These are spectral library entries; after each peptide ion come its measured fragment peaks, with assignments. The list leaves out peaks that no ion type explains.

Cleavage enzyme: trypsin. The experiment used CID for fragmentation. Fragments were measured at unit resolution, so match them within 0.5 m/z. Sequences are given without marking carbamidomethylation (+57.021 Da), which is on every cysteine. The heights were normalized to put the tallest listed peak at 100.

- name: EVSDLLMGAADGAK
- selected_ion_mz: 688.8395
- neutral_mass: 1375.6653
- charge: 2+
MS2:
390.2 | 9 [y4+],
461.1 | 26 [y5+],
526.2 | 12 [b5-H2O+],
532.3 | 19 [y6+],
544.2 | 17 [b5+],
589.3 | 85 [y7+],
590.4 | 19 [y7+ isotope],
639.3 | 52 [b6-H2O+],
640.4 | 11 [b6-H2O+ isotope],
657.3 | 36 [b6+],
679.6 | 100 [precursor-H2O++],
720.3 | 60 [y8+],
721.3 | 13 [y8+ isotope],
770.3 | 18 [b7-H2O+],
788.4 | 31 [b7+],
833.5 | 34 [y9+],
834.5 | 11 [y9+ isotope],
1148.5 | 15 [y12+],
1149.6 | 9 [y12+ isotope]
Confidence: confident